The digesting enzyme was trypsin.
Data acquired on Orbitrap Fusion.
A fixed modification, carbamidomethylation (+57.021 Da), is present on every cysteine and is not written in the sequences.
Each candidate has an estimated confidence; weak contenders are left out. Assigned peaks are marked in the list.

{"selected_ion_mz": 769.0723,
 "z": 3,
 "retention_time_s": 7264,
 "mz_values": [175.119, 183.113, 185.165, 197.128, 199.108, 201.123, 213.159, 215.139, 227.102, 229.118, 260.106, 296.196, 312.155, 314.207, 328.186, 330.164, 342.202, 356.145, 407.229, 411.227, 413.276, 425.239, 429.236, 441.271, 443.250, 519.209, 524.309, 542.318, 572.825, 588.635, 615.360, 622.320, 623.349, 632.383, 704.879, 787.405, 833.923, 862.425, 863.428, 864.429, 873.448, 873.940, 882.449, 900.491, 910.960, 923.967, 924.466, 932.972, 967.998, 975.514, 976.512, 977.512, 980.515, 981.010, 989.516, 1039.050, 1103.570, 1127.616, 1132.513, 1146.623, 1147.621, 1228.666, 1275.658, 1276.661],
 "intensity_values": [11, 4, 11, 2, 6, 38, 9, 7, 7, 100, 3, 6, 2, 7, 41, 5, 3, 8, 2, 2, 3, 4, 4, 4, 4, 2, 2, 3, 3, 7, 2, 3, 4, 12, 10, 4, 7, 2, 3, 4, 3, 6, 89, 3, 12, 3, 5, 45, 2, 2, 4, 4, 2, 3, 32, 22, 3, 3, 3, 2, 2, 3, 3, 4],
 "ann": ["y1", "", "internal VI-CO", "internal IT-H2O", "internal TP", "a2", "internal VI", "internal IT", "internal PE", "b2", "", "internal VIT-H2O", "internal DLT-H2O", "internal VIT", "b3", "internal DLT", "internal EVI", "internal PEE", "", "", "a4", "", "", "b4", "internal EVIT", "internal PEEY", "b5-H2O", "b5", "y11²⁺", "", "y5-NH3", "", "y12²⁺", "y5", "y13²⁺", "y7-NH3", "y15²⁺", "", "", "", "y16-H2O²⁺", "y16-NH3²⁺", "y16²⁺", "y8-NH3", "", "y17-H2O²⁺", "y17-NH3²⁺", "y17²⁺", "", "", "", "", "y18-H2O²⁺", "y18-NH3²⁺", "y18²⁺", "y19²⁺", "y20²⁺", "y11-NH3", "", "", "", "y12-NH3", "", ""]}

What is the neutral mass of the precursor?
2304.195 Da; that is (m/z − 1.00728) times 3.

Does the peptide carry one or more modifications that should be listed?
No modifications to list.

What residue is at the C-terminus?
R, arginine.

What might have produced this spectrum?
{"VEVITPEEYTGGIIGDLTSRR": "firm"}

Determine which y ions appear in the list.
y1, y5, y11, y12, y13, y15, y16, y17, y18, y19 and y20.

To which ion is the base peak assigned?
You are looking at b2 at m/z 229.118, which corresponds to the first 2 residues (VE), charge 1+.